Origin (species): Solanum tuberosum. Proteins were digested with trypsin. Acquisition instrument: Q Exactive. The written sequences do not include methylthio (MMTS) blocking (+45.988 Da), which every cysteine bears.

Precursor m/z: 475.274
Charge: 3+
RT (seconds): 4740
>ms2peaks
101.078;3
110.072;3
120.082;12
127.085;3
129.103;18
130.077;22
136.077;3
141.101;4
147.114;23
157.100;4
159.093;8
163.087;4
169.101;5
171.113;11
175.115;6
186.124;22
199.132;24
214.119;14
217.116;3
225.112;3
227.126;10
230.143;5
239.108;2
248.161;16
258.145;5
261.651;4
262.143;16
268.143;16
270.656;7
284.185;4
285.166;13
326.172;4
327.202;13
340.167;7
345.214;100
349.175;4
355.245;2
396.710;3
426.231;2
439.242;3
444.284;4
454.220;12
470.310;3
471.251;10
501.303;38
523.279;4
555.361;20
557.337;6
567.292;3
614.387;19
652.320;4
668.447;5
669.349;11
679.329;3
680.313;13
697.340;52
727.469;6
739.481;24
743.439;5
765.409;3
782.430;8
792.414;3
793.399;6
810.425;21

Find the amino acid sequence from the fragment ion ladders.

The precursor ion at m/z 475.274 carries charge 3+, so its neutral mass is 1422.800 Da.

y series, read from the C-terminus, starting from water plus a proton (19.018):
y1 147.114: +128.096 = K
y2 248.161: +101.047 = T
y3 345.214: +97.053 = P
y4 444.284: +99.070 = V
y5 501.303: +57.019 = G
y6 614.387: +113.084 = L/I
y7 727.469: +113.082 = L/I
Last y ion to whole peptide (MH+): 696.34 = a gap of unknown composition

b series, read from the N-terminus, beginning at a proton (1.007):
b2 285.166: +284.159 = a mass that would fit Q + R
b3 471.251: +186.085 = W
b5 697.340: +226.089 = a mass that would fit E + P
b6 810.425: +113.085 = L/I

Putting the steps together: [284.159]W[226.089]LLGVPTK. This is not a full sequence. Any L could be I.

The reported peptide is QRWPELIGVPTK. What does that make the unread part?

284.159: QR, 284.160 by calculation
226.089: PE, 226.095 by calculation
Its calculated mass is 1422.798 Da, and the precursor gives 1422.800.

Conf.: near certain, 99%
Fragment assignments: 147.114 (y1); 248.161 (y2); 345.214 (y3); 444.284 (y4); 501.303 (y5); 614.387 (y6); 727.469 (y7); 285.166 (b2); 471.251 (b3); 697.340 (b5); 349.175 (b5++); 810.425 (b6); 129.103 (y1-H2O); 327.202 (y3-H2O); 268.143 (b2-NH3); 454.220 (b3-NH3); 227.126 (b3-H2O++); 679.329 (b5-H2O); 680.313 (b5-NH3); 340.167 (b5-H2O++); 792.414 (b6-H2O); 793.399 (b6-NH3); 396.710 (b6-H2O++); 669.349 (a5); 782.430 (a6); 171.113 (internal IG); 159.093 (immonium W)